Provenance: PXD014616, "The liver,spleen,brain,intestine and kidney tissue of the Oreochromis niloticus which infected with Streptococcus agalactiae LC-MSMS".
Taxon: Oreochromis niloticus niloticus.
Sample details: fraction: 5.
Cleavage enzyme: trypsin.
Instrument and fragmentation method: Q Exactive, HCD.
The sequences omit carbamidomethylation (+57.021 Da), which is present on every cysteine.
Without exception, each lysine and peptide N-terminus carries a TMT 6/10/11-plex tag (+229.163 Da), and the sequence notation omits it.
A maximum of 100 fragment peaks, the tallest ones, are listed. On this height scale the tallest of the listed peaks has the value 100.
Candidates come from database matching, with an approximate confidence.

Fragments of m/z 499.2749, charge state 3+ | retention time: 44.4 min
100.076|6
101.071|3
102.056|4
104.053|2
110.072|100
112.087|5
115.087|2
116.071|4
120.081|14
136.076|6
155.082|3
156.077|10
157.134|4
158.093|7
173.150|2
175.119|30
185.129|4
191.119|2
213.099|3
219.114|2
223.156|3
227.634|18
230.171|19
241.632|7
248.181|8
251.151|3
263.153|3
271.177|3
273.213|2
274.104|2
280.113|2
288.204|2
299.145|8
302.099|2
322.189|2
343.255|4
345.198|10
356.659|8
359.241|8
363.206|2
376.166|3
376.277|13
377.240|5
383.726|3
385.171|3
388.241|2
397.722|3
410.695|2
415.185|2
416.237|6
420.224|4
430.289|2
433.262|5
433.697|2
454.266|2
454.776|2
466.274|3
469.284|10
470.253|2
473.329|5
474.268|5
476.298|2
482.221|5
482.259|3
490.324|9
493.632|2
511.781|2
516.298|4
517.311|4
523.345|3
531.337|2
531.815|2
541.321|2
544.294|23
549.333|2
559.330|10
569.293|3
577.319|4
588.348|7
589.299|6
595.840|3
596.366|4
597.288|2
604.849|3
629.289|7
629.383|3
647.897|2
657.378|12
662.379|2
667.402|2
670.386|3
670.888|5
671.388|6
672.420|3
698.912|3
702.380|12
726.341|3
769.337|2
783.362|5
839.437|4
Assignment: DAQLHLDDAIR
Confidence: 50%
Alternatives: DAQLHLDDALR (prob. 50%)
The sequence fits with Ile and with Leu.
Peak annotations under the best match:
mz,ion
110.072,imm H
175.119,y1
544.294,b3
230.171,whole tag
657.378,b4
702.380,y6
345.198,b1
359.241,y3
158.093,y1-NH3
589.299,y5
416.237,b2
474.268,y4
112.087,imm R-NH3
420.224,y7++
516.298,a3
185.129,int(AI)
839.437,y7
157.134,int(AI-CO)
629.383,a4
101.071,imm Q
397.722,b5++
271.177,y2-NH3
223.156,int(LH-CO)
251.151,int(LH)
569.293,b8++
511.781,b7++
288.204,y2
454.266,b6++
302.099,int(DDA)
388.241,a2
415.185,int(LDDA)